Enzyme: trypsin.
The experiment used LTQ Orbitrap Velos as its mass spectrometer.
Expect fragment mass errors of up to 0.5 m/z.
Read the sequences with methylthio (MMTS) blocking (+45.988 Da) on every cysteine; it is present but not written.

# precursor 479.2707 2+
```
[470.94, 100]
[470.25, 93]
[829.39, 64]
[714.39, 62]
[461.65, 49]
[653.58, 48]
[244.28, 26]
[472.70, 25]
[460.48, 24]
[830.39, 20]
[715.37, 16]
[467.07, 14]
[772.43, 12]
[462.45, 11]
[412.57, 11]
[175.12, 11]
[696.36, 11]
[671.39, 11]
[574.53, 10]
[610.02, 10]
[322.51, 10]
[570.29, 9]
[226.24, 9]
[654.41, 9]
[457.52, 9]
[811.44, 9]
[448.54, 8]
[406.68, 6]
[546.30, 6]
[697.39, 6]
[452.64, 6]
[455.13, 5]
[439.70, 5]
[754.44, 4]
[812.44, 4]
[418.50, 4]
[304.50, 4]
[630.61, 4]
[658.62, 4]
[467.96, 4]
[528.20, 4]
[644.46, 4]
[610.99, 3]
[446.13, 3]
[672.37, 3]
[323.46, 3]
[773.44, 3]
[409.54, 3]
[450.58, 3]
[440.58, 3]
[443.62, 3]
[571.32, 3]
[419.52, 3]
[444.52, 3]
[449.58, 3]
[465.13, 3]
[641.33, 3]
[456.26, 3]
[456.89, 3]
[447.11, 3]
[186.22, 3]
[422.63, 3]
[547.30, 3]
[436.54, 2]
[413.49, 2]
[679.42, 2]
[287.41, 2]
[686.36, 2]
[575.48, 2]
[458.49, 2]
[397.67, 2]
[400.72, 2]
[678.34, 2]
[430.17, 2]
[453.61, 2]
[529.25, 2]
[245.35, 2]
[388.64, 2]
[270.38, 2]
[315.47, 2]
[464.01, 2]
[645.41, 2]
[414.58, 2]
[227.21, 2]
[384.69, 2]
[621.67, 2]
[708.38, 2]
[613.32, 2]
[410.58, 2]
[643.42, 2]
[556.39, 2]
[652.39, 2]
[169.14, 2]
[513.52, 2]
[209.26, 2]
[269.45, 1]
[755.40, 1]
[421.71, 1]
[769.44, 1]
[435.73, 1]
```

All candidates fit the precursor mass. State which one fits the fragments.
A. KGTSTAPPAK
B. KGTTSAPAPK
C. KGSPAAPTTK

B, i.e. KGTTSAPAPK.

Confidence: 0.99
Fragment ions: [(470.25, "precursor-H2O²⁺"), (829.39, "y9"), (714.39, "b8"), (244.28, "y2"), (830.39, "y9 iso1"), (715.37, "b8 iso1"), (772.43, "y8"), (696.36, "b8-H2O"), (671.39, "y7"), (570.29, "y6"), (226.24, "y2-H2O"), (811.44, "b9"), (546.30, "b6"), (754.44, "y8-H2O"), (528.20, "b6-H2O"), (672.37, "y7 iso1"), (773.44, "y8 iso1"), (571.32, "y6 iso1"), (186.22, "b2"), (547.30, "b6 iso1")]